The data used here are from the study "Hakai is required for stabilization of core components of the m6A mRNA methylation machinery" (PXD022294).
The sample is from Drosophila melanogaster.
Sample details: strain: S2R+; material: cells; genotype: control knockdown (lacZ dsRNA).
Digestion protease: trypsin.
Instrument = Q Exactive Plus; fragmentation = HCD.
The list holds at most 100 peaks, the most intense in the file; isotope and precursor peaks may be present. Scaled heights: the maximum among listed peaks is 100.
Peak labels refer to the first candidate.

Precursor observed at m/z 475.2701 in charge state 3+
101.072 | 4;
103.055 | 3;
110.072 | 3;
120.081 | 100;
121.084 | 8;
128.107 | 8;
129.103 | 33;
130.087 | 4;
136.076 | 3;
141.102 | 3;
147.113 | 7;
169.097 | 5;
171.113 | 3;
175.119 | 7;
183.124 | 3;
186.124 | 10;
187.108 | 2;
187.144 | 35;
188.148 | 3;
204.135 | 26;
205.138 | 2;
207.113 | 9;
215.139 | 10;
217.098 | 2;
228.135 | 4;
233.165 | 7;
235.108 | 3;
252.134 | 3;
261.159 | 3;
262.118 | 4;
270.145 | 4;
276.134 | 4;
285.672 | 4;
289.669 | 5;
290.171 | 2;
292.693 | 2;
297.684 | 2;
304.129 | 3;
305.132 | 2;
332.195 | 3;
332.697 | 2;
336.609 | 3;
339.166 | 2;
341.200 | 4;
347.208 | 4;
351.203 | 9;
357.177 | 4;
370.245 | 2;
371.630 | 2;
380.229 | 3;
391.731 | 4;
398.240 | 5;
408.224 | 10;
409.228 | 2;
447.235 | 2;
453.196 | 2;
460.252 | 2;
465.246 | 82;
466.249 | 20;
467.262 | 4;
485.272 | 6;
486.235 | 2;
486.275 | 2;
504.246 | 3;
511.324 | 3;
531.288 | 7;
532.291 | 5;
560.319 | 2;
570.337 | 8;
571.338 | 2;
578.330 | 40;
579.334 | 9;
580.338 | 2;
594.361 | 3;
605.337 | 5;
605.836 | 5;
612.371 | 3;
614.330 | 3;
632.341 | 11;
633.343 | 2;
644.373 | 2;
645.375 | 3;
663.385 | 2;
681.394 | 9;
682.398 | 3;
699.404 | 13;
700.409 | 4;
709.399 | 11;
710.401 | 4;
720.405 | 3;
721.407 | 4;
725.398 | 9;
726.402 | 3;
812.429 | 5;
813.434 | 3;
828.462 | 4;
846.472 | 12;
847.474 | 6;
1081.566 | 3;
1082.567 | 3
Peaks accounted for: 120.081 is imm F; 121.084 is imm F+i; 129.103 is y1-H2O; 130.087 is y1-NH3; 141.102 is int. PA-CO; 147.113 is y1; 169.097 is int. PA; 171.113 is int. LG; 186.124 is y2-H2O; 187.108 is y2-NH3; 187.144 is a2; 188.148 is a2+i; 204.135 is y2; 205.138 is y2+i; 207.113 is int. SF-CO; 215.139 is b2; 217.098 is int. SF-H2O; 228.135 is int. LGG; 233.165 is int. FL-CO; 235.108 is int. SF; 252.134 is int. PAT-H2O; 261.159 is int. FL; 262.118 is int. GGF; 270.145 is int. PAT; 289.669 is y6(2+); 290.171 is y6(2+)+i; 297.684 is b6-H2O(2+); 341.200 is b7-H2O(2+); 351.203 is y3; 357.177 is int. PATS; 398.240 is int. KPAT; 408.224 is y4; 409.228 is y4+i; 465.246 is y5; 466.249 is y5+i; 504.246 is int. PATSF; 511.324 is b5; 578.330 is y6; 579.334 is y6+i; 580.338 is y6+2i; 594.361 is b6-H2O; 605.337 is y12(2+); 605.836 is y12(2+)+i; 612.371 is b6; 681.394 is b7-H2O; 682.398 is b7-H2O+i; 699.404 is b7; 700.409 is b7+i; 725.398 is y7; 726.402 is y7+i; 812.429 is y8; 813.434 is y8+i; 828.462 is b8-H2O; 846.472 is b8; 847.474 is b8+i; 1081.566 is y11; 1082.567 is y11+i
Top hit: TIKPATSFLGGFGK
Confidence in the match: 99%
Modifications: none
Chemical formula: C67H106N16O18
Precursor mass error: +1.0 ppm
Matched intensity: 78%
Bonds covered: 11 of 13
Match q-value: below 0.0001
Protein: Nuclear pore complex protein Nup133 (Nup133, Q9VCW3)
Protein's organism: Drosophila melanogaster
Observed mass: 1422.788 Da
Order taken from the database: T1-I2, P4-A5